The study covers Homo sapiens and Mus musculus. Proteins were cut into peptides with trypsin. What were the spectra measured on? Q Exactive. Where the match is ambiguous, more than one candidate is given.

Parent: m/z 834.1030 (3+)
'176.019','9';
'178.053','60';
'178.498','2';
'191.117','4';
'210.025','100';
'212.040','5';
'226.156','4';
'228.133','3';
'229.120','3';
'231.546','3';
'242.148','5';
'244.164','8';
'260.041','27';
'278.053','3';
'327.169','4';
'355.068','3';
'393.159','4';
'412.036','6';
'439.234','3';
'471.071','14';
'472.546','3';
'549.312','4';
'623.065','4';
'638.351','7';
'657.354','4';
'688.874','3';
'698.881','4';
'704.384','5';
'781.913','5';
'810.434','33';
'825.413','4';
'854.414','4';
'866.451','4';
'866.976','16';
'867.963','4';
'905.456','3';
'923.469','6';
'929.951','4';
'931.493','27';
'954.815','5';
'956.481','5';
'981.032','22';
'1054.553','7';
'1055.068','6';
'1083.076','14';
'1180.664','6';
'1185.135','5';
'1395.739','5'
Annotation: b4 at 393.159; y11++ at 638.351; y12++ at 688.874; y15++ at 810.434; y16++ at 866.976; y17++ at 931.493; y18++ at 981.032; y20++ at 1083.076
Leading candidate: MGFGFVEIGSVTPKPQEGNPRPR
Confidence in the match: probable, 90%
PTMs: none
Chemical formula: C111H174N32O32S
Monoisotopic mass: 2499.2693 Da
Mass error: +7.2 ppm
Bond coverage: 8 of 22
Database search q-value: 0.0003
Organism: Homo sapiens
Neutral mass: 2499.287 Da
Order not fixed by the main ion series: M1-F3, G9-V11, P13-R23